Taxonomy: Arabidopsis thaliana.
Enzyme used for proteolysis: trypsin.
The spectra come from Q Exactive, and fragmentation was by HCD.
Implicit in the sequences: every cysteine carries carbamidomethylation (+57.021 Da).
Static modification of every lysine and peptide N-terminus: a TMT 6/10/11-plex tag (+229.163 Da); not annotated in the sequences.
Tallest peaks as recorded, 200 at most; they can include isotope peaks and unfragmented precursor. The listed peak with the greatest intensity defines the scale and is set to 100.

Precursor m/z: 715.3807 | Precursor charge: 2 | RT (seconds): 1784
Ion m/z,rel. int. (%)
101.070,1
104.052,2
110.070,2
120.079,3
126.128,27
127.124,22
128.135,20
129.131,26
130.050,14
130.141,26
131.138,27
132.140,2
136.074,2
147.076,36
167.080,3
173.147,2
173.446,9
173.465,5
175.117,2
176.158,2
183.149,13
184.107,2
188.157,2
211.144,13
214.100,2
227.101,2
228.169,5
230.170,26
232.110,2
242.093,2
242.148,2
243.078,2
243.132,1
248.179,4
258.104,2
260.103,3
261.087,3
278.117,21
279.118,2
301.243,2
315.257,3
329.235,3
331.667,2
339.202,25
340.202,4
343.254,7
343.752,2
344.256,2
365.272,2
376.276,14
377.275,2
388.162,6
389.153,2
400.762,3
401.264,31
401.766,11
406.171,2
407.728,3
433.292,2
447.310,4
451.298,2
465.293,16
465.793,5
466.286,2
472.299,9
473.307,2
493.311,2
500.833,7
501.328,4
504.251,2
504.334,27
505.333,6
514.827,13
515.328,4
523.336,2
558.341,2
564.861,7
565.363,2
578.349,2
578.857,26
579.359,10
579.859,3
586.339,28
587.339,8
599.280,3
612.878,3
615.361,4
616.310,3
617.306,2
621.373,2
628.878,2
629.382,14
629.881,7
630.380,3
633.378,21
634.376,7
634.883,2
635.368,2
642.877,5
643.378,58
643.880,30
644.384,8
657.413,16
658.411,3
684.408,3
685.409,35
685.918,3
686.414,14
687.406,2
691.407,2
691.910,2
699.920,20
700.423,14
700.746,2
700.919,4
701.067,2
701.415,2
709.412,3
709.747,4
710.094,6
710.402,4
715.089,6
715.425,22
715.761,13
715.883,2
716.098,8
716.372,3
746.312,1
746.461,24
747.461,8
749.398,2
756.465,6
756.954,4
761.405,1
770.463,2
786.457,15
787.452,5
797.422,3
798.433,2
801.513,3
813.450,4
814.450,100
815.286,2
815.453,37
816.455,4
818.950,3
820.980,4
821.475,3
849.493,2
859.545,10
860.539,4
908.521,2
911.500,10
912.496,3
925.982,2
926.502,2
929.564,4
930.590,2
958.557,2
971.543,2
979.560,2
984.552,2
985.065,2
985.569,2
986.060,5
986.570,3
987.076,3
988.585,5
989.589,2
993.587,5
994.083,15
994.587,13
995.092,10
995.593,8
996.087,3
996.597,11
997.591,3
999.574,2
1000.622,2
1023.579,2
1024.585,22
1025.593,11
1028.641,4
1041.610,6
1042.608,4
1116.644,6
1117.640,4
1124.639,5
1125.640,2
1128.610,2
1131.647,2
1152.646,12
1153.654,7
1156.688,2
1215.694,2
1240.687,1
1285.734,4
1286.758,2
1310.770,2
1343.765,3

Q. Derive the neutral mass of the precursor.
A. From (m/z − 1.00728) × 2 we get 1428.747 Da.

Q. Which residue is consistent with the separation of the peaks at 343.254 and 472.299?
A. Spacing 129.045 -> glutamate (E), residue mass 129.043.

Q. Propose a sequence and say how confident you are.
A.
  LENVEPLQMQ	0.99

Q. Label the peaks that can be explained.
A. y1 at 147.076 | y2 at 278.117 | y3 at 406.171 | y5 at 616.310 | b1 at 343.254 | b2 at 472.299 | b3 at 586.339 | b4 at 685.409 | b5 at 814.450 | b6 at 911.500 | b7 at 1024.585 | b8 at 1152.646 | y2-NH3 at 261.087 | y3-H2O at 388.162 | y3-NH3 at 389.153 | y5-NH3 at 599.280 | b5-NH3 at 797.422 | a1 at 315.257 | a3 at 558.341 | a4 at 657.413 | a5 at 786.457 | a7 at 996.597 | PLQ internal at 339.202 | Q immonium at 101.070 | M immonium at 104.052 | whole tag at 230.170 | tag reporter at 126.128 | tag reporter at 127.124 | tag reporter at 128.135 | tag reporter at 129.131 | tag reporter at 130.141 | tag reporter at 131.138 | tag reporter iso1 at 132.140 | y2 iso1 at 279.118 | PLQ internal iso1 at 340.202 | b1 iso1 at 344.256 | b2 iso1 at 473.307 | b3 iso1 at 587.339 | a4 iso1 at 658.411 | b4 iso1 at 686.414 | b5 iso1 at 815.453 | b5 iso2 at 816.455 | b6 iso1 at 912.496 | a7 iso1 at 997.591 | b7 iso1 at 1025.593 | b8 iso1 at 1153.654
Probably co-isolated: VKDQVQEILEGAK [z=3] - y1 at 376.276 | y2 at 447.310 | y3 at 504.334 | y4 at 633.378 | y5 at 746.461 | y6 at 859.545 | y7 at 988.585 | y8 at 1116.644 | y10 at 1343.765